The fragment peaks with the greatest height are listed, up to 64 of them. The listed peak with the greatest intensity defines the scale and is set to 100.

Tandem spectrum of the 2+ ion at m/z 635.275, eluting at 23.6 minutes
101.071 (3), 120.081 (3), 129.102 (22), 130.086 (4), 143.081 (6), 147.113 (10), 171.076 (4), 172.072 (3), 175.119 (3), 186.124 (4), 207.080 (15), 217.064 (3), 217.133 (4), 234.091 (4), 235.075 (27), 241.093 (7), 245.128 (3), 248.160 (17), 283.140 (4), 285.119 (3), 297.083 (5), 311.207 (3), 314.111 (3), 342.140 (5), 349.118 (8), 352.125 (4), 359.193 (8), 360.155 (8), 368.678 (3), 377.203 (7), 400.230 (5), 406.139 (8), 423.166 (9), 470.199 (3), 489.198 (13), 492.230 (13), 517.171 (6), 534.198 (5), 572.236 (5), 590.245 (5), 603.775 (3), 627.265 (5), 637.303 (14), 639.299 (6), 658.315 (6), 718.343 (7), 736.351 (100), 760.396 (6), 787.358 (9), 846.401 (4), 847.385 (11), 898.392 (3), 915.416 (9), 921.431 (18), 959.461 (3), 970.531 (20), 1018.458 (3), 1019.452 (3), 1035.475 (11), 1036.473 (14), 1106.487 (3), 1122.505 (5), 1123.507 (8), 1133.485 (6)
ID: M[Oxidation]SNGQPFDETK (prob. 99%)
Mods: oxidation on M1
Chemical formula: C52H80N14O21S
Calculated mass: 1268.5343 Da
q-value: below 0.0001
Neutral mass: 1268.535 Da
Order not shown by the fragments: none
Peak assignments: 736.351 (y6); 235.075 (b2); 129.102 (y1-H2O); 921.431 (y8); 248.160 (y2); 207.080 (a2); 1036.473 (y9 13C); 489.198 (internal PFDE); 492.230 (y4); 1035.475 (y9); 847.385 (y7-NH3); 147.113 (y1); 360.155 (internal PFD); 359.193 (y3-H2O); 406.139 (b4); 1123.507 (y10 13C); 349.118 (b3); 377.203 (y3); 718.343 (y6-H2O); 639.299 (y5); 517.171 (b5-NH3); 1122.505 (y10); 590.245 (internal PFDET); 534.198 (b5); 342.140 (b4-CH4SO); 130.086 (y1-NH3); 171.076 (b2-CH4SO); 283.140 (internal GQP); 846.401 (y7-H2O); 217.133 (internal PF-CO); 368.678 (y6++); 120.081 (F immonium); 285.119 (b3-CH4SO); 217.064 (b2-H2O); 470.199 (b5-CH4SO); 172.072 (internal NG); 101.071 (Q immonium); 245.128 (internal PF)

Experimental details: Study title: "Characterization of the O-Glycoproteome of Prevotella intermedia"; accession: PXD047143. Sample: Prevotella intermedia ATCC 25611 = DSM 20706. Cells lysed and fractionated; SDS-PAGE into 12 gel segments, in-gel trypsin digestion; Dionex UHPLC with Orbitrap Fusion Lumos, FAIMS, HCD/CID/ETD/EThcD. The sample: strain: ATCC 25611. Proteolysis: trypsin. Instrument of acquisition: Orbitrap Fusion Lumos.